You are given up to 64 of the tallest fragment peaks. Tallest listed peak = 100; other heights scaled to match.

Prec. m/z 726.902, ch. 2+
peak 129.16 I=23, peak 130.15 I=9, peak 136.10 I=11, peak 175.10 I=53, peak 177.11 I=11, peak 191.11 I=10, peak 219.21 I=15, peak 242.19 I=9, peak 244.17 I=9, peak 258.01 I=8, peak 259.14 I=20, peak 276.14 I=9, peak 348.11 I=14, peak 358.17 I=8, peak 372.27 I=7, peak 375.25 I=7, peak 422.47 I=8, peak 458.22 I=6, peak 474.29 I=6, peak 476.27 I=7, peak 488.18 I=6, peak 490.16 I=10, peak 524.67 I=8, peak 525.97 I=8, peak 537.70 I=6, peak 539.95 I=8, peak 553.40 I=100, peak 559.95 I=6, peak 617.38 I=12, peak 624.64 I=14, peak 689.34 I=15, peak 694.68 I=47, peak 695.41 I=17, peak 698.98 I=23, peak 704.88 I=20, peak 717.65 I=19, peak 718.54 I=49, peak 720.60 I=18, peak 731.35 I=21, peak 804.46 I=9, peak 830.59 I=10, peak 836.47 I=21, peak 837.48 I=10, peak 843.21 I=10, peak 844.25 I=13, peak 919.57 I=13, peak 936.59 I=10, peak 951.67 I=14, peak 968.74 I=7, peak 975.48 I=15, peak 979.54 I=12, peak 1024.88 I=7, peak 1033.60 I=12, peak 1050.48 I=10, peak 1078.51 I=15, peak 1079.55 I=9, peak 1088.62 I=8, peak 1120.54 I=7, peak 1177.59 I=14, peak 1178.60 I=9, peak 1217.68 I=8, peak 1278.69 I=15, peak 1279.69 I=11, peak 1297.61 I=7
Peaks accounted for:
- 136.10: Y immonium
- 175.10: y1
- 191.11: a2
- 219.21: b2
- 259.14: y2-NH3
- 276.14: y2
- 348.11: b3
- 358.17: y3-NH3
- 375.25: y3
- 474.29: y4
- 539.95: b9²⁺
- 553.40: y9²⁺
- 617.38: b5
- 836.47: y7
- 837.48: y7 iso1
- 975.48: y8-NH3
- 979.54: b8
- 1078.51: b9
- 1079.55: b9 iso1
- 1088.62: y9-NH3
- 1177.59: b10
- 1178.60: b10 iso1
- 1217.68: y10-NH3
- 1278.69: b11
- 1279.69: b11 iso1
Match: FAELRAQYVVTR (confidence 99%)
Modifications: none; Chemical formula: C66H105N19O18; Share of listed intensity explained: 45%; Cleavages seen: 7 of 11; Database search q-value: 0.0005; Observed mass: 1451.789 Da; Stretches of unproven order: F1-A2, L4-R5, A6-Y8

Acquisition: Proteins were digested with trypsin. Mass spectrometer Orbitrap Fusion, fragmentation HCD. Low-resolution MS/MS; allow 0.5 m/z on fragment masses.